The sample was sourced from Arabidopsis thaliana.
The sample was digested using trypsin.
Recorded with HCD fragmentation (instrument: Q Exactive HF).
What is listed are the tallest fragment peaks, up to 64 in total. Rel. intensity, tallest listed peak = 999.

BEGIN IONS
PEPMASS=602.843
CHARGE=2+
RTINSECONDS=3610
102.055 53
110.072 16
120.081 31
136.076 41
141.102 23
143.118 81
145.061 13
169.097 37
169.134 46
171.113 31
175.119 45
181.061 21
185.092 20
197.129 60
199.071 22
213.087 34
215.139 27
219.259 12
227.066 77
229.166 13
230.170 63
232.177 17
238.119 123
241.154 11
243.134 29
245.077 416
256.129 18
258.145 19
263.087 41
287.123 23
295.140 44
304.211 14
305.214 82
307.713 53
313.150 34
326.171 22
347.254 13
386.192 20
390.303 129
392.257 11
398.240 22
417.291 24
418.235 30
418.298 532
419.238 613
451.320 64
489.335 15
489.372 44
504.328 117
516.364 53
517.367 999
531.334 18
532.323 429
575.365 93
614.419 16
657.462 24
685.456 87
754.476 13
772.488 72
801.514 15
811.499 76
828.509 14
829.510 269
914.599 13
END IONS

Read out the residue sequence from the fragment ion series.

The precursor at m/z 602.843 with charge 2+ has a neutral mass of 1203.671 Da.

b series, read from the N-terminus, starting from a proton (1.007):
b1 418.298: +417.291 = L/I with the terminal +304.21
b2 517.367: +99.069 = V
b3 614.419: +97.052 = P
b4 685.456: +71.037 = A
b5 772.488: +87.032 = S
b6 829.510: +57.022 = G
(MH+ - H2O) less the final b ion: 357.16 = a gap, not read here

Combined: (tmtpro)-LVPASG<gap 357.16>. These steps give only the mass of each gap. I and L are not distinguished.

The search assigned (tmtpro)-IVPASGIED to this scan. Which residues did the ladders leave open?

IED accounts for the 357.16 gap (calc. 357.154).
Its calculated mass is 1203.667 Da, and the precursor gives 1203.671.

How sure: 0.99
Fragment ions: y2+ (263.087), b1+ (418.298), b2+ (517.367), b3+ (614.419), b4+ (685.456), b5+ (772.488), b6+ (829.510), y2-H2O+ (245.077), b5-H2O+ (754.476), b6-H2O+ (811.499), a1+ (390.303), a2+ (489.372), a4+ (657.462), a6+ (801.514), int. PA-CO (141.102), int. GI-CO (143.118), int. SG (145.061), int. PA (169.097), int. VP-CO (169.134), int. GI (171.113), int. VP (197.129), int. IE-CO (215.139), int. PAS-H2O (238.119), int. IE (243.134), int. PAS (256.129), int. SGI (258.145), int. PASG (313.150), imm E (102.055), tag ion (305.214)